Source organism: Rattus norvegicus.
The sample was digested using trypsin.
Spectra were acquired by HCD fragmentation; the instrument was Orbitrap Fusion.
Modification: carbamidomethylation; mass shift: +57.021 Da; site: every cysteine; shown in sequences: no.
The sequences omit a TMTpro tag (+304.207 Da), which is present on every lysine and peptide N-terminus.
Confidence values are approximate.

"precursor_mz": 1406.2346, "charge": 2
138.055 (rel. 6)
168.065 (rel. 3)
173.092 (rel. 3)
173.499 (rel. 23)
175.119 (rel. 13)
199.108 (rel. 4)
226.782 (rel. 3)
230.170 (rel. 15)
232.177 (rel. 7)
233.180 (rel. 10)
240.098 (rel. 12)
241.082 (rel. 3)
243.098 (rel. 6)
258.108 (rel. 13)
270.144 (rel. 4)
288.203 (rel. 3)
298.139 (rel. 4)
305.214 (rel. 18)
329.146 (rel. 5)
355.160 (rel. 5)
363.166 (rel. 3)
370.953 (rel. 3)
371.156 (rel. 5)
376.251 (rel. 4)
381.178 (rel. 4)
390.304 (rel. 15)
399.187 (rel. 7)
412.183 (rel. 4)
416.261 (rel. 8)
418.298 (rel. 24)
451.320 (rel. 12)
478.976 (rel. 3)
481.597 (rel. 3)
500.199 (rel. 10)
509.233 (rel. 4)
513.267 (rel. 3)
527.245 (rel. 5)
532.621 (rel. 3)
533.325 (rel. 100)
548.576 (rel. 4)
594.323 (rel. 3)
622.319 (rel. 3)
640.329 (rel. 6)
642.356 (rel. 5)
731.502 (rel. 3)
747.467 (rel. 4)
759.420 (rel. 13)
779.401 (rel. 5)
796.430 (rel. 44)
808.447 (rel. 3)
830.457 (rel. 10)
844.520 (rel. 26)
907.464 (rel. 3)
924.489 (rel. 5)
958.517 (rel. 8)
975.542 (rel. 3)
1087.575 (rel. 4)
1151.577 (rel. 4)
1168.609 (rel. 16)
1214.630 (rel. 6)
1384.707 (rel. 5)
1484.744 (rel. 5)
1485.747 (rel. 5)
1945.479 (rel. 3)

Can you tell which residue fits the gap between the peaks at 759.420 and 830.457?
Subtraction gives 71.037, which matches the residue mass of alanine (A) (71.037).

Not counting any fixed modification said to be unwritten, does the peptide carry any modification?
No, nothing to report.

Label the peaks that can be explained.
y1 (175.119), y2 (288.203), y3 (416.261), y5 (642.356), y7 (796.430), y8 (924.489), y10 (1168.609), y13 (1484.744), b1 (418.298), b2 (533.325), b4 (759.420), b5 (830.457), b6 (958.517), b8 (1214.630), y7-17 (779.401), y8-17 (907.464), y10-17 (1151.577), a1 (390.304), internal EQ-18 (240.098), internal EQ (258.108), internal PEA (298.139), internal EAQ (329.146), internal PEQ (355.160), internal PGPE (381.178), internal GPEQ (412.183), internal PGPEQ (509.233), internal PGPEQL (622.319), intact tag (305.214), y13 M+1 (1485.747)

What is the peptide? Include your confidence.
LDPEAQQQLTTNPFQPGPEQLR
Certainty: near certain

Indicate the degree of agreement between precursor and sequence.
Since the calculated m/z is 1406.2335, the error works out to +0.8 ppm.